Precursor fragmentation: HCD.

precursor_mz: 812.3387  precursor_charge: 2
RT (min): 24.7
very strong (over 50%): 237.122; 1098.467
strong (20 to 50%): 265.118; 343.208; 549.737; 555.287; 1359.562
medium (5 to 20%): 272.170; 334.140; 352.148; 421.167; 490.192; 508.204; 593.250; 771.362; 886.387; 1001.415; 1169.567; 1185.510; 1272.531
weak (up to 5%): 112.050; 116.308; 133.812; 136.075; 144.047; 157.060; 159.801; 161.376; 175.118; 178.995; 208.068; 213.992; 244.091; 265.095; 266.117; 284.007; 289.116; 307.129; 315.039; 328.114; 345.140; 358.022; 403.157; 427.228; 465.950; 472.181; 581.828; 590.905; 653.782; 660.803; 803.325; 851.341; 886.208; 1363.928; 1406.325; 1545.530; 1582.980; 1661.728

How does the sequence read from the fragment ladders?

At charge 2+, a precursor m/z of 812.3387 gives a neutral mass of 1622.663 Da.

y series read C-terminus first; origin at water plus a proton (19.018):
y1 175.118: +156.100 = R
y2 272.170: +97.052 = P
y3 343.208: +71.038 = A
y5 555.287: +212.079 = maybe D + P; order not shown
y7 771.362: +216.075 = maybe D + T, or E + S; order not shown
y8 886.387: +115.025 = D
y9 1001.415: +115.028 = D
y10 1098.467: +97.052 = P
y12 1272.531: +174.064 = perhaps S + S
y13 1359.562: +87.031 = S
MH+ - last y ion: 264.11 = maybe T + Y; order not shown

The b series goes from the N-terminus, and its starting value is a proton (1.007):
b2 265.118: +264.111 = maybe T + Y; order not shown
b3 352.148: +87.030 = S

Combined: [gap 264.111]S[gap 174.064]PDD[gap 216.075][gap 212.079]APR. These steps give only the mass of each gap.

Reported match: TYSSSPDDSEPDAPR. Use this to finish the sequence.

Gap 264.111 -> TY (264.111)
Gap 174.064 -> SS (174.064)
Gap 216.075 -> SE (216.075)
Gap 212.079 -> PD (212.080)
Calculated mass 1622.670 Da; observed 1622.663 Da.

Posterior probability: 99%
Fragment annotation:
1098.467,y(10)
237.122,a(2)
555.287,y(5)
265.118,b(2)
549.737,y(10)²⁺
1359.562,y(13)
343.208,y(3)
771.362,y(7)
1272.531,y(12)
508.204,b(5)-H2O
886.387,y(8)
352.148,b(3)
272.170,y(2)
593.250,y(11)²⁺
1001.415,y(9)
421.167,b(4)-H2O
334.140,b(3)-H2O
136.075,immonium Y
328.114,PDD internal
175.118,y(1)